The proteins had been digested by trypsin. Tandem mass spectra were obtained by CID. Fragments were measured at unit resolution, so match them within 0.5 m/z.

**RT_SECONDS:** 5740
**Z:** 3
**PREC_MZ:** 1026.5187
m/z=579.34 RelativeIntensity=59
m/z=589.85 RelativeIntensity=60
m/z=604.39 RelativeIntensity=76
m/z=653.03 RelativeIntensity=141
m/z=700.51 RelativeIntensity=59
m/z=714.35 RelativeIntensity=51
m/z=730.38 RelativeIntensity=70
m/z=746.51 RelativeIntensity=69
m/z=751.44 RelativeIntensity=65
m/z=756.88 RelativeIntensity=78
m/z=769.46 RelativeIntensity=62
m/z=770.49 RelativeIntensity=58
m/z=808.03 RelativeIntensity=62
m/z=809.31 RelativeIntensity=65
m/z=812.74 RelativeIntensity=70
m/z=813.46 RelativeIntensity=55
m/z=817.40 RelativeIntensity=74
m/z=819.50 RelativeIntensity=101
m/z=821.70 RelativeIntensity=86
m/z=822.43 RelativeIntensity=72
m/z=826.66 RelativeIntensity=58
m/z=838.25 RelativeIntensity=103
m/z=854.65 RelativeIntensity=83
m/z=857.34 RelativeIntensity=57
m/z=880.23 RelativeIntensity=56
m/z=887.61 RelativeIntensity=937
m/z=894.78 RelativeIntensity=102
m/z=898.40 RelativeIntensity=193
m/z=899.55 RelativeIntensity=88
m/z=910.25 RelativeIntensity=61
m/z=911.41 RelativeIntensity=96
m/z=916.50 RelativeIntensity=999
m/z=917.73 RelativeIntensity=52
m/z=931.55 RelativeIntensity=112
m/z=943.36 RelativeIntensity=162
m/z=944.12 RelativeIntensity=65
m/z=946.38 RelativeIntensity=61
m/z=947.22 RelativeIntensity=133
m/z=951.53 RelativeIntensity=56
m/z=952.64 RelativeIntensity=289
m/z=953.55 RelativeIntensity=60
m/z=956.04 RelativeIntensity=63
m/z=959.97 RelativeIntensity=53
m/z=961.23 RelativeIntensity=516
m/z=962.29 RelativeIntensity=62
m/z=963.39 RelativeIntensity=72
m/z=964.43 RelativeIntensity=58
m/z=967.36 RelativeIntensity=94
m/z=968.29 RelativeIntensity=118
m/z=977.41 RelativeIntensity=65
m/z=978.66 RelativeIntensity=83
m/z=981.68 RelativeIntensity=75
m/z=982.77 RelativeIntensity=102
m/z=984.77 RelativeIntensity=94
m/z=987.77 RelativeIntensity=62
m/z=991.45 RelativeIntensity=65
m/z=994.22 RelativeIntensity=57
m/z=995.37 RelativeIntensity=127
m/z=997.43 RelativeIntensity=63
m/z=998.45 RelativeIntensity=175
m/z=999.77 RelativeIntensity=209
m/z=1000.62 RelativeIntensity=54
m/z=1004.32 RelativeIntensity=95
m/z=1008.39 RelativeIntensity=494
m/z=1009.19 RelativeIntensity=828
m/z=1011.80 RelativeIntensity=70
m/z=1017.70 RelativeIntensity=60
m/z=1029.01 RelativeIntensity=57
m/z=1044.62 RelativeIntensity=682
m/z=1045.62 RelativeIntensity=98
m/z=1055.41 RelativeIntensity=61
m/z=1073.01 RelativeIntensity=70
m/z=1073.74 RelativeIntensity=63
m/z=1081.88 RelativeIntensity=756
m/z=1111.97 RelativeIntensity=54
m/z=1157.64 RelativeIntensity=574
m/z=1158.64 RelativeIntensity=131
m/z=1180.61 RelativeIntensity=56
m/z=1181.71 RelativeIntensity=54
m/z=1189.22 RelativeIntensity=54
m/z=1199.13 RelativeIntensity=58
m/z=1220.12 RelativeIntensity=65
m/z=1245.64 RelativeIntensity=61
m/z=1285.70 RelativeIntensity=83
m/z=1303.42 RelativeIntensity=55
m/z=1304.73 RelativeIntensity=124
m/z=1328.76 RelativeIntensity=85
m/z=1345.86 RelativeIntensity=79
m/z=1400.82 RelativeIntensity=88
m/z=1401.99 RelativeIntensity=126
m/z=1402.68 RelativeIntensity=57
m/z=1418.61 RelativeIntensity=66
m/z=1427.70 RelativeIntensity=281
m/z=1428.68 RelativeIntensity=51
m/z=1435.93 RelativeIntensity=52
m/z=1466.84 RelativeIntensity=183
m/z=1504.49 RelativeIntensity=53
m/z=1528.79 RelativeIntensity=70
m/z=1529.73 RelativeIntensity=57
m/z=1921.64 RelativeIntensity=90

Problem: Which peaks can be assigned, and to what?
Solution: 819.50 [y7]; 916.50 [y8]; 1157.64 [y10]; 579.34 [y10(2+)]; 1304.73 [y11]; 653.03 [y11(2+)]; 1245.64 [y21(2+)]; 1328.76 [b11]; 1427.70 [b12]; 1528.79 [b13]; 887.61 [b15(2+)]; 961.23 [b16(2+)]; 1081.88 [b18(2+)]; 1180.61 [b20(2+)]; 1401.99 [b24(2+)]; 898.40 [y8-H2O]; 1044.62 [b9 or y9]; 899.55 [y8-H2O 13C]; 1158.64 [y10 13C]; 1428.68 [b12 13C]; 1529.73 [b13 13C]

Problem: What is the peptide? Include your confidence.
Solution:
1. FIVEVAWQAHFVTNMFIQPTAEELEK (confidence 0.99)

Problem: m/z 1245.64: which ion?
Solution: m/z 1245.64 corresponds to y21(2+), i.e. the last 21 residues (AWQAHFVTNMFIQPTAEELEK), charge 2+.

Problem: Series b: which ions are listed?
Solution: b11, b12, b13, b15, b16, b18, b20 and b24.